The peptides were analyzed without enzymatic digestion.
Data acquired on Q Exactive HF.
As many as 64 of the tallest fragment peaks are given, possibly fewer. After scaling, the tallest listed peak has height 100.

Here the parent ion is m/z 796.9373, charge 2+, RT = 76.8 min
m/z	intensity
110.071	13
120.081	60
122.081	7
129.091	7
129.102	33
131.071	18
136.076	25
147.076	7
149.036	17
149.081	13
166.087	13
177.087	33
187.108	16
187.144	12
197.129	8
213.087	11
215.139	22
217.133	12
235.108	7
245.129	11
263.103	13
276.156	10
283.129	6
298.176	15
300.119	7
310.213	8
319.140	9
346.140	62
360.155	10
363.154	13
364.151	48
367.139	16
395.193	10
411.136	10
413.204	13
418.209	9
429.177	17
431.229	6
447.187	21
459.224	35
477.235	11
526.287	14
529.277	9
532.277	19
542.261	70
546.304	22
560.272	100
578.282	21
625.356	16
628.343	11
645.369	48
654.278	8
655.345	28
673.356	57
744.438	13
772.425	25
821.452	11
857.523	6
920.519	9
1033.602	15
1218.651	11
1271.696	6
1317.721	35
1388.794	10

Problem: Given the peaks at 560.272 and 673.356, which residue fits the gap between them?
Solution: That is a gap of 113.084, so it matches leucine or isoleucine (L/I) (residue mass 113.084).

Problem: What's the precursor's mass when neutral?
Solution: Subtract 1.00728 from the m/z and multiply the result by 2: 1591.860 Da.

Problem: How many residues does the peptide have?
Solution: 15 residues long.

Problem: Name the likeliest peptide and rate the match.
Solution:
* FPDSLIVKGFNVVSA - 0.99

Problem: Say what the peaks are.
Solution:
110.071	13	n/a
120.081	60	immonium F
122.081	7	n/a
129.091	7	n/a
129.102	33	n/a
131.071	18	n/a
136.076	25	n/a
147.076	7	n/a
149.036	17	n/a
149.081	13	n/a
166.087	13	n/a
177.087	33	y2+
187.108	16	int VS
187.144	12	n/a
197.129	8	n/a
213.087	11	int PD
215.139	22	n/a
217.133	12	a2+
235.108	7	n/a
245.129	11	b2+
263.103	13	n/a
276.156	10	y3+
283.129	6	n/a
298.176	15	n/a
300.119	7	int PDS
310.213	8	n/a
319.140	9	int GFN
346.140	62	n/a
360.155	10	b3+
363.154	13	n/a
364.151	48	n/a
367.139	16	n/a
395.193	10	n/a
411.136	10	n/a
413.204	13	int PDSL
418.209	9	int GFNV
429.177	17	b4-H2O+
431.229	6	n/a
447.187	21	b4+
459.224	35	n/a
477.235	11	n/a
526.287	14	int PDSLI
529.277	9	n/a
532.277	19	a5+
542.261	70	b5-H2O+
546.304	22	n/a
560.272	100	b5+
578.282	21	n/a
625.356	16	int PDSLIV
628.343	11	n/a
645.369	48	n/a
654.278	8	n/a
655.345	28	b6-H2O+
673.356	57	b6+
744.438	13	n/a
772.425	25	b7+
821.452	11	y8+
857.523	6	n/a
920.519	9	y9+
1033.602	15	y10+
1218.651	11	b11+
1271.696	6	n/a
1317.721	35	b12+
1388.794	10	n/a